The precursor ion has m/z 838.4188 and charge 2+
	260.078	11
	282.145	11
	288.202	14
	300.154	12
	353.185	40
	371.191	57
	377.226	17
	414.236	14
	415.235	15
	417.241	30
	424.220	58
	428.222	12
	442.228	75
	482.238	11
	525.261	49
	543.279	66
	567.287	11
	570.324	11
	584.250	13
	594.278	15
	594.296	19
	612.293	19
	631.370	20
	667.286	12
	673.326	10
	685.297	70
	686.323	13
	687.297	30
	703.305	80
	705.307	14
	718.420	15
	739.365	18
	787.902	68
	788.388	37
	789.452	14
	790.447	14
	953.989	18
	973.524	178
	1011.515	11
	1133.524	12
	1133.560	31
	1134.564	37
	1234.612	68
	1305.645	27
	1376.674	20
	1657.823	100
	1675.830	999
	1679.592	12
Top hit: TPTAATC[+57.0215]PSASTIEIR, probability 99%
PTMs: carbamidomethylation on C7
Bond coverage: 12 of 15
Protein: TonB-dependent outer membrane receptor (CCNA_01034, A0A0H3C8G9)
Precursor neutral mass: 1674.823 Da
Peptide ends: one end was not made by the enzyme
What each peak is: 282.145 [b3-H2O]; 288.202 [y2]; 300.154 [b3]; 353.185 [b4-H2O]; 371.191 [b4]; 414.236 [a5]; 417.241 [y3]; 424.220 [b5-H2O]; 442.228 [b5]; 525.261 [b6-H2O]; 543.279 [b6]; 567.287 [y10++]; 631.370 [y5]; 685.297 [b7-H2O]; 703.305 [b7]; 718.420 [y6]; 739.365 [y14++]; 787.902 [y15++]; 789.452 [y7]; 973.524 [y9]; 1133.560 [y10]; 1134.564 [y10 isotope]; 1234.612 [y11]; 1305.645 [y12]; 1376.674 [y13]; 1675.830 [prec]

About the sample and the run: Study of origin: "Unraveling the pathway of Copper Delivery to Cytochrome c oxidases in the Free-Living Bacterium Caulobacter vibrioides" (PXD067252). The sample is from Caulobacter vibrioides NA1000. Sample details: strain: NA1000; material: whole cells. The protein sample was treated with trypsin for digestion. Instrument | timsTOF Pro.